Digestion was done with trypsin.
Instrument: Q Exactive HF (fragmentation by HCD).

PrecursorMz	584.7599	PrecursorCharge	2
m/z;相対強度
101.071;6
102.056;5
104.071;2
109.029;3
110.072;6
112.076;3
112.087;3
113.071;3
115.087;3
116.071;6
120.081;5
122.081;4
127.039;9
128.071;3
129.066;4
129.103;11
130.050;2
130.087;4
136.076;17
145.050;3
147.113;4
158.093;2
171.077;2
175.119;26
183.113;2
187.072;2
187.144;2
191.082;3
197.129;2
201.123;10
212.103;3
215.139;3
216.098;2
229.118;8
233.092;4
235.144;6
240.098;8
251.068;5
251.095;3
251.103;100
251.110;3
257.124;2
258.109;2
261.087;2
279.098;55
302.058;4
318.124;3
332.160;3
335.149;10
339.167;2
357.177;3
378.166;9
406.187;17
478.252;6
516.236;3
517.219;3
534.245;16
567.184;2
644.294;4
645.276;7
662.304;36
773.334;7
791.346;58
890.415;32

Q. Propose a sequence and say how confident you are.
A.
1. DYVEQQAC(cam)R | 0.99

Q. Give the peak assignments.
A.
101.07 → imm Q
102.06 → imm E
112.09 → imm R-NH3
136.08 → imm Y
158.09 → y1-NH3
175.12 → y1
201.12 → internal VE-CO
229.12 → internal VE
240.10 → internal EQ-H2O
251.10 → a2
257.12 → internal QQ
258.11 → internal EQ
261.09 → b2-H2O
279.10 → b2
318.12 → y2-NH3
335.15 → y2
339.17 → internal VEQ-H2O
357.18 → internal VEQ
378.17 → b3
406.19 → y3
516.24 → y4-H2O
517.22 → y4-NH3
534.25 → y4
645.28 → y5-NH3
662.30 → y5
773.33 → y6-H2O
791.35 → y6
890.42 → y7

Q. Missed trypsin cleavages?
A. Missed sites: 0.

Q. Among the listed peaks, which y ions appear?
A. y1, y2, y3, y4, y5, y6 and y7.

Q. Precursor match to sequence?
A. Error +6.3 ppm vs. calculated m/z 584.7562.